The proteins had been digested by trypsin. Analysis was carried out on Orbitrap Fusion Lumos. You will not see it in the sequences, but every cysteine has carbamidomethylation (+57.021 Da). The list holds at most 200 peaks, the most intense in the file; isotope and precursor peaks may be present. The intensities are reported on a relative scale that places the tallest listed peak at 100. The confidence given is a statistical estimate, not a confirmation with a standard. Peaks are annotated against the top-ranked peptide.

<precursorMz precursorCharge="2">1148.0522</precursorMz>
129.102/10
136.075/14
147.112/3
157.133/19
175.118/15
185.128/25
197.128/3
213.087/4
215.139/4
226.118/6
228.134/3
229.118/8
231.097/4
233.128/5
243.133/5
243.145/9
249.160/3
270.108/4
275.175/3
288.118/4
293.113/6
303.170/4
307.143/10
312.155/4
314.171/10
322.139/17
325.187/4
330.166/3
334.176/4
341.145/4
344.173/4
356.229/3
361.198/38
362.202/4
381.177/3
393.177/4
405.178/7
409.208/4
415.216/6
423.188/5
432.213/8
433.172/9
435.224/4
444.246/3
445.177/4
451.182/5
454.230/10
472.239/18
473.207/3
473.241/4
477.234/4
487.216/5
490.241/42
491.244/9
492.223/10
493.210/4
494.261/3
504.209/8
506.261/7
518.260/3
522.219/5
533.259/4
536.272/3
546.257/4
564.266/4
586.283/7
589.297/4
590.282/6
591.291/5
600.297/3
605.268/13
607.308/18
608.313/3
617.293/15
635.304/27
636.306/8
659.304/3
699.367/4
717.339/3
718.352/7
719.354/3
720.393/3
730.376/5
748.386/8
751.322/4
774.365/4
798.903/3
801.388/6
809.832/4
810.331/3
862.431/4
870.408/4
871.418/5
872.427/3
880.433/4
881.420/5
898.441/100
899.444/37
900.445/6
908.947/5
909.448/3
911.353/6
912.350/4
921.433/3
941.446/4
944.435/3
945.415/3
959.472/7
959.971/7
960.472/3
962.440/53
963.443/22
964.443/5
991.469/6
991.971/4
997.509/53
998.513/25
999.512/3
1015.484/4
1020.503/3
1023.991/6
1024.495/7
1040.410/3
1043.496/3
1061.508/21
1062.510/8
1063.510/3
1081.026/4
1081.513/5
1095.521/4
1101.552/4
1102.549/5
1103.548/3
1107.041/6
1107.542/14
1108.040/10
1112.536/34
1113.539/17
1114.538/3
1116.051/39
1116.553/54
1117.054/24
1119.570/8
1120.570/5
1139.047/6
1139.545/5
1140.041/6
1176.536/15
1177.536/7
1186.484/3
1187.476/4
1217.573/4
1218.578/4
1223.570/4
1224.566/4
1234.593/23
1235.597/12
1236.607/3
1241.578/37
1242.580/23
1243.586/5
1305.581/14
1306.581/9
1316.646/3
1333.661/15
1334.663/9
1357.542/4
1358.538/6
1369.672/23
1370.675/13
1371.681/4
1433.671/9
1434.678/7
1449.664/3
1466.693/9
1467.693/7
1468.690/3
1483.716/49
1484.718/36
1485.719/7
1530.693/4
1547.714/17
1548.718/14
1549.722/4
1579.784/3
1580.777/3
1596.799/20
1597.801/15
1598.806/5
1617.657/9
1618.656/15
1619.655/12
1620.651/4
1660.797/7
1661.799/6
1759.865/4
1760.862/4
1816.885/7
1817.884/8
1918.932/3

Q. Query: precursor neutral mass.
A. 2294.090 Da; that is (m/z − 1.00728) times 2.

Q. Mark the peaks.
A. 175.118 y(1) +R, 361.198 y(2) +W, 490.241 y(3) +E, 605.268 y(4) +D, 718.352 y(5) +L, 962.440 y(7) +PM(+15.99), 1061.508 y(8) +V, 1176.536 y(9) +D, 1305.581 y(10) +E, 1433.671 y(11) +K, 717.339 y(11)^2+, 1547.714 y(12) +N, 774.365 y(12)^2+, 1660.797 y(13) +I, 991.469 y(16)^2+ +TGY, 1112.536 y(18)^2+ +LE, 185.128 b(2) +AL, 314.171 b(3) +E, 415.216 b(4) +T, 472.239 b(5) +G, 635.304 b(6) +Y, 748.386 b(7) +I, 862.431 b(8) +N, 1119.570 b(10) +KE, 1234.593 b(11) +D, 1333.661 b(12) +V, 344.173 y(2)-NH3, 801.388 y(6)-CH4SO, 898.441 y(7)-CH4SO, 944.435 y(7)-H2O, 945.415 y(7)-NH3, 997.509 y(8)-CH4SO, 1043.496 y(8)-H2O, 1241.578 y(10)-CH4SO, 1369.672 y(11)-CH4SO, 1483.716 y(12)-CH4SO, 1530.693 y(12)-NH3, 1596.799 y(13)-CH4SO, 1759.865 y(14)-CH4SO, 1816.885 y(15)-CH4SO, 959.472 y(16)-CH4SO^2+, 454.230 b(5)-H2O, 617.293 b(6)-H2O, 730.376 b(7)-H2O, 1101.552 b(10)-H2O, 1102.549 b(10)-NH3, 1217.573 b(11)-NH3, 1316.646 b(12)-NH3, 157.133 a(2), 444.246 a(5), 607.308 a(6), 720.393 a(7), 1116.051 p-CH4SO^2+, 1139.047 p-H2O^2+, 197.128 internal VP, 213.087 internal ET-H2O, 215.139 internal LE-CO, 228.134 internal IN, 231.097 internal ET, 243.133 internal LE, 243.145 internal NK, 270.108 internal ETG-H2O, 288.118 internal ETG, 312.155 internal DVP, 322.139 internal TGY, 334.176 internal GYI, 356.229 internal INK, 435.224 internal TGYI, 451.182 internal ETGY, 473.207 internal PM(+15.99)LD, 487.216 internal NKED, 136.075 immonium Y, 362.202 y(2) iso1, 473.241 b(5) iso1, 491.244 y(3) iso1, 608.313 a(6) iso1, 636.306 b(6) iso1, 719.354 y(5) iso1, 899.444 y(7)-CH4SO iso1, 900.445 y(7)-CH4SO iso2, 959.971 y(16)-CH4SO^2+ iso1, 960.472 y(16)-CH4SO^2+ iso2, 963.443 y(7) iso1, 964.443 y(7) iso2, 991.971 y(16)^2+ iso1, 998.513 y(8)-CH4SO iso1, 999.512 y(8)-CH4SO iso2, 1062.510 y(8) iso1, 1063.510 y(8) iso2, 1103.548 b(10)-NH3 iso1, 1116.553 p-CH4SO^2+ iso1, 1117.054 p-CH4SO^2+ iso2, 1120.570 b(10) iso1, 1139.545 p-H2O^2+ iso1, 1140.041 p-H2O^2+ iso2, 1177.536 y(9) iso1, 1218.578 b(11)-NH3 iso1, 1235.597 b(11) iso1, 1236.607 b(11) iso2, 1242.580 y(10)-CH4SO iso1, 1243.586 y(10)-CH4SO iso2, 1306.581 y(10) iso1, 1334.663 b(12) iso1, 1370.675 y(11)-CH4SO iso1, 1371.681 y(11)-CH4SO iso2, 1434.678 y(11) iso1, 1484.718 y(12)-CH4SO iso1, 1485.719 y(12)-CH4SO iso2, 1548.718 y(12) iso1, 1549.722 y(12) iso2, 1597.801 y(13)-CH4SO iso1, 1598.806 y(13)-CH4SO iso2, 1661.799 y(13) iso1, 1760.862 y(14)-CH4SO iso1, 1817.884 y(15)-CH4SO iso1

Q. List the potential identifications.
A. ALETGYINKEDVPM(+15.99)LDEWR [99%]
Likely also present: LDLTSM(+15.99)PYGNFQCCVGQCK, 2+, precursor 1147.49. Ions: 147.112 y(1), 229.118 b(2), 307.143 y(2), 492.223 y(4), 591.291 y(5), 751.322 y(6), 911.353 y(7), 1186.484 y(9), 1357.542 y(11), 1617.657 y(13)